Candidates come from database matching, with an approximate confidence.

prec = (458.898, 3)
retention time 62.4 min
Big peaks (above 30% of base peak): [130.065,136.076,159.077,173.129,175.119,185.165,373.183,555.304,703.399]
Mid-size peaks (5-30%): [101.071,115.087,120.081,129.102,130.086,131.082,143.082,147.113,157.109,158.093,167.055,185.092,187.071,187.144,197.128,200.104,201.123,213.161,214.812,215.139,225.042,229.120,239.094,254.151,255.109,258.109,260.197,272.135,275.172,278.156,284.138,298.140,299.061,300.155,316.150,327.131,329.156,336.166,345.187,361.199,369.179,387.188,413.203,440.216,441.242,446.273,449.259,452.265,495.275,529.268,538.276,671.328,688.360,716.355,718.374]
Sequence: ASLDAAQYPPWR, probability 99%
Molecular formula: C63H91N17O18 | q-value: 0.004 | Protein: Rod outer segment membrane protein 1 (Rom1, P32958) | Location: 86-97 | Taxon: Mus musculus | Neutral mass: 1373.672 Da
Ions assigned: 101.071 Imm-Q, 131.082 a2, 136.076 Imm-Y, 157.109 y1-H2O, 158.093 y1-NH3, 159.077 b2, 175.119 y1, 254.151 b3-H2O, 258.109 int. DAA, 278.156 y4++, 298.140 int. SLD-H2O, 300.155 int. LDA, 316.150 int. SLD, 361.199 y2, 369.179 b4-H2O, 387.188 b4, 440.216 b5-H2O, 529.268 b6, 538.276 y4-NH3, 555.304 y4, 718.374 y5

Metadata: The study covers Bos taurus and Mus musculus. Sample conditions: material: retina serial section; section number: 2. Protease: trypsin. Spectra were recorded on Q Exactive HF using HCD fragmentation.